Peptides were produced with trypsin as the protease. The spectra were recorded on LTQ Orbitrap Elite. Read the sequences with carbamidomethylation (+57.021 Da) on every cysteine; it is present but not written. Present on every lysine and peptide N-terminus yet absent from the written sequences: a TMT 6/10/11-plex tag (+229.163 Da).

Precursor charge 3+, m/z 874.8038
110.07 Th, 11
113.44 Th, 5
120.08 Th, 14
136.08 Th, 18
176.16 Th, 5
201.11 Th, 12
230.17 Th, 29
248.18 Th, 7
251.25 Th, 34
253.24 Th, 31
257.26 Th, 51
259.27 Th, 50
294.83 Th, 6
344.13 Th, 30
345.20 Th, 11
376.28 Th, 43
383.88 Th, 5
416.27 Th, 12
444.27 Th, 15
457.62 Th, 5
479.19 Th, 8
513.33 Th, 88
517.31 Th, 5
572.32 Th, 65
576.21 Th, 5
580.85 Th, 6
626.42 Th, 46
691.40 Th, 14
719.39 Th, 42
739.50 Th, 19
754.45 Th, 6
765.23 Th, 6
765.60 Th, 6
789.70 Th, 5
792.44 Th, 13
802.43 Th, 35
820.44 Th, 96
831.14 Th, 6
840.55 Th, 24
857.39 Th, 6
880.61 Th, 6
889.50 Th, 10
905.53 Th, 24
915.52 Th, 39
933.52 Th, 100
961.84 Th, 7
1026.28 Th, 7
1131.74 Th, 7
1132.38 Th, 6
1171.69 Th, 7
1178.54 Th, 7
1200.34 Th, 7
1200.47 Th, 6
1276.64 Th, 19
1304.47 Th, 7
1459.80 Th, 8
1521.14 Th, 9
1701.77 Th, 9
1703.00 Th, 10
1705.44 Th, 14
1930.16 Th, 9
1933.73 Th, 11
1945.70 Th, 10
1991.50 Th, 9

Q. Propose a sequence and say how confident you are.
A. DVQFTLPMDYSANATILHK
Assignment confidence: 99%

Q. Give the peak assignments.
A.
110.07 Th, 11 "immonium H"
113.44 Th, 5 "unknown"
120.08 Th, 14 "immonium F"
136.08 Th, 18 "immonium Y"
176.16 Th, 5 "unknown"
201.11 Th, 12 "unknown"
230.17 Th, 29 "tag ion"
248.18 Th, 7 "unknown"
251.25 Th, 34 "unknown"
253.24 Th, 31 "unknown"
257.26 Th, 51 "unknown"
259.27 Th, 50 "unknown"
294.83 Th, 6 "unknown"
344.13 Th, 30 "int. PMD"
345.20 Th, 11 "b1"
376.28 Th, 43 "y1"
383.88 Th, 5 "unknown"
416.27 Th, 12 "a2"
444.27 Th, 15 "b2"
457.62 Th, 5 "unknown"
479.19 Th, 8 "unknown"
513.33 Th, 88 "y2"
517.31 Th, 5 "unknown"
572.32 Th, 65 "b3"
576.21 Th, 5 "unknown"
580.85 Th, 6 "unknown"
626.42 Th, 46 "y3"
691.40 Th, 14 "a4"
719.39 Th, 42 "b4"
739.50 Th, 19 "y4"
754.45 Th, 6 "unknown"
765.23 Th, 6 "unknown"
765.60 Th, 6 "unknown"
789.70 Th, 5 "unknown"
792.44 Th, 13 "a5"
802.43 Th, 35 "b5-H2O"
820.44 Th, 96 "b5"
831.14 Th, 6 "unknown"
840.55 Th, 24 "y5"
857.39 Th, 6 "unknown"
880.61 Th, 6 "unknown"
889.50 Th, 10 "unknown"
905.53 Th, 24 "a6"
915.52 Th, 39 "b6-H2O"
933.52 Th, 100 "b6"
961.84 Th, 7 "unknown"
1026.28 Th, 7 "unknown"
1131.74 Th, 7 "unknown"
1132.38 Th, 6 "unknown"
1171.69 Th, 7 "unknown"
1178.54 Th, 7 "unknown"
1200.34 Th, 7 "unknown"
1200.47 Th, 6 "unknown"
1276.64 Th, 19 "b9"
1304.47 Th, 7 "unknown"
1459.80 Th, 8 "unknown"
1521.14 Th, 9 "unknown"
1701.77 Th, 9 "unknown"
1703.00 Th, 10 "unknown"
1705.44 Th, 14 "unknown"
1930.16 Th, 9 "unknown"
1933.73 Th, 11 "unknown"
1945.70 Th, 10 "unknown"
1991.50 Th, 9 "unknown"